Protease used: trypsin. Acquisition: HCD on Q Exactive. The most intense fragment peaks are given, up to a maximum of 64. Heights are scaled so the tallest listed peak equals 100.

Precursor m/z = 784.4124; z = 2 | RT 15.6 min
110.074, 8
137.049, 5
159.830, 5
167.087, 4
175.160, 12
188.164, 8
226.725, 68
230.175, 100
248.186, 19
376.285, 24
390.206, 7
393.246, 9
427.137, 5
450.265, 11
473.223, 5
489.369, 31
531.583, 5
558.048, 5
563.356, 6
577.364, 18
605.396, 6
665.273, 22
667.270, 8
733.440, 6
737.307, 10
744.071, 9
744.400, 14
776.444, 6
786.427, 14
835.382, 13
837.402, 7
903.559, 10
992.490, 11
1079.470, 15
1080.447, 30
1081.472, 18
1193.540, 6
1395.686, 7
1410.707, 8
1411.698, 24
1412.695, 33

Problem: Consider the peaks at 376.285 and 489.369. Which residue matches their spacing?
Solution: The separation is 113.084, consistent with leucine or isoleucine (L/I) at residue mass 113.084.

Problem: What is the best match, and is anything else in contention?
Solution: [TMT6plex]-C[Carbamidomethyl]C[Carbamidomethyl]DAVEDIK[TMT6plex], probability 0.99

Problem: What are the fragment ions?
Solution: 230.175 tag ion, 376.285 y1+, 390.206 b1+, 489.369 y2+, 665.273 b3+, 733.440 y4+, 835.382 b5+, 903.559 y6+, 1079.470 b7+

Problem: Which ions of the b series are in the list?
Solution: b1, b3, b5 and b7.

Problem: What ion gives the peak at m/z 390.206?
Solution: That peak, m/z 390.206, is b1+: the first residue (C), charge 1+.